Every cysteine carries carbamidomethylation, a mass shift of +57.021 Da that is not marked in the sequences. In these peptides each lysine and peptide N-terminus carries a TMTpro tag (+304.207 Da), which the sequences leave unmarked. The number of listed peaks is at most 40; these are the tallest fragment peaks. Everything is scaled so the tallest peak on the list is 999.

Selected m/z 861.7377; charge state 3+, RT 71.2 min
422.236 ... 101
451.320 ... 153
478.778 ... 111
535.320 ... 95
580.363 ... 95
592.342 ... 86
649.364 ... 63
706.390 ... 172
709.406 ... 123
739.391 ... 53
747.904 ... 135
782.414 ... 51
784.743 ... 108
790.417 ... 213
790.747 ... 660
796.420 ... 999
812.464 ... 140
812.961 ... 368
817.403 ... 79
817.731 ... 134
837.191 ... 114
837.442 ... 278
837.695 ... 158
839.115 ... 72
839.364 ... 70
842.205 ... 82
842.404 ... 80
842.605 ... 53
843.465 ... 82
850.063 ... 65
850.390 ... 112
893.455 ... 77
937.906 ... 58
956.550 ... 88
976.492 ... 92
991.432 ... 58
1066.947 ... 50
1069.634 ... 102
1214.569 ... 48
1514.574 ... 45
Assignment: LNSSHIINNNT(ph)S(ph)DEEK, near certain, 99%
Modifications: phosphorylation on T11 and phosphorylation on S12; Error: +0.0 ppm; Share of listed intensity explained: 30%; Bonds covered: 10 of 15; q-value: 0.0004; Source protein: SDE2-like domain-containing protein (PF3D7_0603000, C6KSN0); Position in protein: 481-496; Measured neutral mass: 2582.191 Da; Order not shown by the fragments: L1-H5, S12-D13
Ions assigned:
ion	m/z
y1	451.320
y2	580.363
y3	709.406
y5	991.432
y9	1514.574
b5	843.465
b5++	422.236
b6	956.550
b6++	478.778
b7	1069.634
b7++	535.320
b8++	592.342
b9++	649.364
b10++	706.390
b13++	937.906
b15++	1066.947
y5-H3PO4	893.455
b11-H3PO4++	747.904

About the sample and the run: The biological source of the sample is Plasmodium falciparum 3D7. Recorded for this sample: strain: 3D7; material: schizonts; treatment: compound 2 for 2 h then washout for 15 min; extract: phosphopeptides (SMOAC TiO2 and Fe-NTA), high pH reversed-phase fraction; tmt mix: PKG-GFP control, pkg T695A and pkg T695E lines (rapamycin treated), 3 biological x 2 technical replicates; fraction: 4. Digest: trypsin. The mass spectrometer used was Orbitrap Eclipse, with CID as the fragmentation method.